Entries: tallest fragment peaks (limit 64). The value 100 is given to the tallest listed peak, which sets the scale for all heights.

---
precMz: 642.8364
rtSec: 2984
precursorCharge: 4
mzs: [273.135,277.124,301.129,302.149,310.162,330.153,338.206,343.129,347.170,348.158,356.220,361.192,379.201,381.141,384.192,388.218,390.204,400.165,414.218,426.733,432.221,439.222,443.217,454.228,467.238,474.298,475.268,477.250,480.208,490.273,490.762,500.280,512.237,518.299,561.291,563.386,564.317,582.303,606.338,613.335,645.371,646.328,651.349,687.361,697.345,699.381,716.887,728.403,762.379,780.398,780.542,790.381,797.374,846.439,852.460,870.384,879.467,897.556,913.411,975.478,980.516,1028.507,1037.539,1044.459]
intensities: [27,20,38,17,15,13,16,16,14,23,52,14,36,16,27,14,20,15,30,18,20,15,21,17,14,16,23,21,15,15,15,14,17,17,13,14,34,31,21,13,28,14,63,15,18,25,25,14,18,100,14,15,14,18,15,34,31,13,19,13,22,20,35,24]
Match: LLEFAQKLEEAC[Carbamidomethyl]VGTVESGKMTK 0.90
Modified residues: carbamidomethylation on C12 | Theoretical neutral mass: 2567.2975 Da | Precursor mass error: +7.4 ppm | Share of listed intensity explained: 37% | Cleavages seen: 8 of 22 | Observed mass: 2567.316 Da | Order taken from the database: L1-E3, F4-V13, G19-K20, M21-K23
What each peak is: 338.21: b3-H2O; 348.16: EFA internal; 356.22: b3; 361.19: y3-H2O; 379.20: y3; 390.20: LEF internal; 443.22: LEEA internal; 475.27: FAQK internal; 490.27: y4-NH3; 490.76: y9 2+; 564.32: y5; 651.35: y6; 780.40: y7; 879.47: y8; 980.52: y9; 1037.54: y10

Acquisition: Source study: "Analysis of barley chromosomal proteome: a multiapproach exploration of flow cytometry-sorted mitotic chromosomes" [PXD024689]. Taxonomy: Hordeum vulgare. Sample details: strain: Morex. Enzyme used for proteolysis: trypsin. Acquired on maXis.